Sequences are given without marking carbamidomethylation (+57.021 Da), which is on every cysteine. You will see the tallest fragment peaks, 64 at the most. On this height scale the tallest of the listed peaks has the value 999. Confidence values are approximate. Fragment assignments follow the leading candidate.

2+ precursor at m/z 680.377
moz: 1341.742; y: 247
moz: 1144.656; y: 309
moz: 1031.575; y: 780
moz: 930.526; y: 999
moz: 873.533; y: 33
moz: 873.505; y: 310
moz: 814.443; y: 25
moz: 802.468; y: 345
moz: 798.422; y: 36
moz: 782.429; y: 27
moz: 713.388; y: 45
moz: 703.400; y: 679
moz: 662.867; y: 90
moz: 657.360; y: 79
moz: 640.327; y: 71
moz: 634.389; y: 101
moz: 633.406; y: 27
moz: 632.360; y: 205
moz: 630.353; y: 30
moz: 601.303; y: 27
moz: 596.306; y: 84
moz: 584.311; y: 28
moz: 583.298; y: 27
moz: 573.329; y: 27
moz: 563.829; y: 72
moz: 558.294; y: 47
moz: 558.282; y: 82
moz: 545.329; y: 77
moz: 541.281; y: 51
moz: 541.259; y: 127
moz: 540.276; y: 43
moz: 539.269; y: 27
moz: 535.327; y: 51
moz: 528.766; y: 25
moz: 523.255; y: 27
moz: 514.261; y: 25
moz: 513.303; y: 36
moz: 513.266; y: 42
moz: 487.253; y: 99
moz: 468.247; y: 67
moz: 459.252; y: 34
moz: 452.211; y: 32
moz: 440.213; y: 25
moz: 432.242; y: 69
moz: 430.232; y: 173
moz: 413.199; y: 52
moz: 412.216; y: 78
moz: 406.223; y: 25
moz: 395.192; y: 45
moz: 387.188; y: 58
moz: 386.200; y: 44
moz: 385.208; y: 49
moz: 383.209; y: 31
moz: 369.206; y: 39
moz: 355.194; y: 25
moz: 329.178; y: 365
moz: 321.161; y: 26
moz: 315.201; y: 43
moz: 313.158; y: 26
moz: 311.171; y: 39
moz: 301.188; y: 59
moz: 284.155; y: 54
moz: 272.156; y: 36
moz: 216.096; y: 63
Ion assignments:
216.10,b(2)
301.19,a(3)
311.17,b(3)-H2O
329.18,b(3)
386.20,int NLTG
387.19,int ASID
412.22,b(4)-H2O
413.20,b(4)-NH3
430.23,b(4)
432.24,y(4)
487.25,b(5)
540.28,b(6)-H2O
541.26,b(6)-NH3
545.33,y(5)
558.29,b(6)
563.83,y(12)-H2O++
632.36,y(6)
640.33,b(7)-NH3
657.36,b(7)
703.40,y(7)
802.47,y(8)
873.51,y(9)
930.53,y(10)
1031.58,y(11)
1144.66,y(12)
Call: TNLTGAVASIDVAK - 0.99
PTMs: none; Share of listed intensity explained: 75%; Bonds covered: 9 of 13; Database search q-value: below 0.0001; Measured neutral mass: 1358.739 Da; Order not fixed by the main ion series: T1-N2, D11-K14

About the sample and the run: Sample species: Flavobacterium johnsoniae. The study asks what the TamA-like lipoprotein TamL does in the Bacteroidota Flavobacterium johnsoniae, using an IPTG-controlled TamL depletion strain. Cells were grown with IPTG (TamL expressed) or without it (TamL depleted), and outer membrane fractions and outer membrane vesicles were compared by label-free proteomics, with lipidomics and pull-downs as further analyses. Experimental condition: medium: CYE medium. Proteolysis: trypsin. MS used: timsTOF Pro.